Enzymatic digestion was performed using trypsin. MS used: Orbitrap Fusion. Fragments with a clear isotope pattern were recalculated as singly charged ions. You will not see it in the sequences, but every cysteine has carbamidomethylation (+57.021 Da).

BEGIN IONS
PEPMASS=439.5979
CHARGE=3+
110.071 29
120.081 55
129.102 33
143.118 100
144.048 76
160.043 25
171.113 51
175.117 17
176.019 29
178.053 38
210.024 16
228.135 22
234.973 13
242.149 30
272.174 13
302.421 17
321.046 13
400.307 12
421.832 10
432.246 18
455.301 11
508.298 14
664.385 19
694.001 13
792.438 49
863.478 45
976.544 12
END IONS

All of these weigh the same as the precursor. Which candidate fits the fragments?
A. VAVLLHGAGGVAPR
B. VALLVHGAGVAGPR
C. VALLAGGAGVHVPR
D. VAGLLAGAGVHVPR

Best fit: D
Per candidate, the matched b and y ions number 3 for A, 3 for B, 6 for C and 9 for D.

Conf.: high, 99%
Peaks accounted for: 110.071 immonium H | 143.118 a2 | 171.113 b2 | 175.117 y1 | 228.135 b3 | 242.149 internal AGL | 272.174 y2 | 432.246 y9²⁺ | 508.298 y4 | 664.385 y6 | 792.438 y8 | 863.478 y9